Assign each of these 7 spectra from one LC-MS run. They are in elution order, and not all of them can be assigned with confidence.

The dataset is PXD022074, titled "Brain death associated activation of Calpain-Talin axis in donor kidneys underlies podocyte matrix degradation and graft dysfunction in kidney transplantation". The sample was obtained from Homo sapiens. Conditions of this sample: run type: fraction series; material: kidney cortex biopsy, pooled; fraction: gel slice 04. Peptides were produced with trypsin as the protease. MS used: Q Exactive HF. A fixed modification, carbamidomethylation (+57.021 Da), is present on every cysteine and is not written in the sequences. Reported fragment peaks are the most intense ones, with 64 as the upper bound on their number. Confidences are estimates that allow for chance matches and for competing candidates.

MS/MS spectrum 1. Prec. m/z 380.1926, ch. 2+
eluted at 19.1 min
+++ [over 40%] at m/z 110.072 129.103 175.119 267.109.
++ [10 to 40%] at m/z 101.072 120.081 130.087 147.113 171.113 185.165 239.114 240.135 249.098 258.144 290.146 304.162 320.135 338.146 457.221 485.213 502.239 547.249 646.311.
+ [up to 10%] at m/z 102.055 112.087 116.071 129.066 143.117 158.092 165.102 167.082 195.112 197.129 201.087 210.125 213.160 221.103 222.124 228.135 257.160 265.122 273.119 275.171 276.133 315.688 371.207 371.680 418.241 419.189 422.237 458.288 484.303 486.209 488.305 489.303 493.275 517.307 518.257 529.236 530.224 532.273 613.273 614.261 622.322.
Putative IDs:
1) EAFHAGK - weak, 60%
2) EAHFAGK - very weak, 10%
3) another sequence or form - very weak, 30%
Two adjacent residues could be the other way round.
Observed mass: 758.371 Da
Peak assignments under the best match:
102.055: a1
110.072: immonium H
120.081: immonium F
129.103: y1-H2O
130.087: y1-NH3
147.113: y1
201.087: b2
257.160: y3-H2O
258.144: y3-NH3
275.171: y3
371.680: precursor-NH3²⁺
457.221: a4
485.213: b4
613.273: b6

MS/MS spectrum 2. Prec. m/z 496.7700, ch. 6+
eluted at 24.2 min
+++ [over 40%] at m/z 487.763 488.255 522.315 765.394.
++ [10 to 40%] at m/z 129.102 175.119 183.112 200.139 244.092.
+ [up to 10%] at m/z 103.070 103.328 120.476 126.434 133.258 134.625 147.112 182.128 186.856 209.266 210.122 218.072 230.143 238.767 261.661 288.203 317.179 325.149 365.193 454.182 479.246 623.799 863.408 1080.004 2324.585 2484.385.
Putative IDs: no peptide assigned
Observed mass: 2974.576 Da

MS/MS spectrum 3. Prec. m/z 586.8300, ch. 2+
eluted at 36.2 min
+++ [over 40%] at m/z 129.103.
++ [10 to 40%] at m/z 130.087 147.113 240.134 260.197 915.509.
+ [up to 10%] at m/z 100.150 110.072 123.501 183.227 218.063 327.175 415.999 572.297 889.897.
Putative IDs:
1) KELDEQVALK - strong, 90%
Formula: C51H89N13O18 | Cleavages seen: 3 of 9 | Observed mass: 1171.645 Da | Order taken from the database: K1-E2, L3-A8
Peak assignments:
129.103: y1-H2O
130.087: y1-NH3
147.113: y1
240.134: b2-H2O
260.197: y2
915.509: y8

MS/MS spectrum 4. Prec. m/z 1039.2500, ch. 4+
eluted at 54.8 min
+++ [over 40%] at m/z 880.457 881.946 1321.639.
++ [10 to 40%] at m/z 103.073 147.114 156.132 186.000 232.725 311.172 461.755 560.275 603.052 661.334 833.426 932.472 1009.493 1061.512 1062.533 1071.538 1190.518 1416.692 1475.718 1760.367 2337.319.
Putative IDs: unknown
Observed mass: 4152.971 Da

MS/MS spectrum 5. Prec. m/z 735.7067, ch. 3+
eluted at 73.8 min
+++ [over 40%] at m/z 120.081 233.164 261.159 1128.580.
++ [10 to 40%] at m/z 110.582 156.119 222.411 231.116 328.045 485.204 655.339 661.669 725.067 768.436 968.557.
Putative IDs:
1) FLVMASEDALCTVLHLTER - weak, 60%
2) another sequence or form - weak, 40%
Observed mass: 2204.098 Da
Peak assignments:
120.081: immonium F
231.116: internal VM
233.164: a2
261.159: b2
768.436: y6
968.557: y8
1128.580: y9

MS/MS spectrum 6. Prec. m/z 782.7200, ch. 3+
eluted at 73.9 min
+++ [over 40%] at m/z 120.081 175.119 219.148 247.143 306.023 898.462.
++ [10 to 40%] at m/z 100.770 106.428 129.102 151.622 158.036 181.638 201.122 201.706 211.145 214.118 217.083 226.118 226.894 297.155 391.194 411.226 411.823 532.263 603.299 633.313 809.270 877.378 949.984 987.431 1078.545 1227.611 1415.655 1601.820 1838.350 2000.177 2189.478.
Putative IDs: unidentified
Observed mass: 2345.138 Da

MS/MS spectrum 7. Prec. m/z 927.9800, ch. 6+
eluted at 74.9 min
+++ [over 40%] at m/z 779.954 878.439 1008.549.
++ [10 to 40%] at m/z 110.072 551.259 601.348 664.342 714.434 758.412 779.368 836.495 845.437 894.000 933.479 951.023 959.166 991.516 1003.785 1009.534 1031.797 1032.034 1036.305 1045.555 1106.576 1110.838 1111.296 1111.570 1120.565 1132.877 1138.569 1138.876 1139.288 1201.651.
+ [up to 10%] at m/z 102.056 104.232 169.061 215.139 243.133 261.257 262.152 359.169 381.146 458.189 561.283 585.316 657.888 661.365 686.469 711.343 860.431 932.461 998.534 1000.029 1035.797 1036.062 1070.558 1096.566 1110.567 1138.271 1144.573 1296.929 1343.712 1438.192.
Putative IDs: no reliable match
Observed mass: 5561.836 Da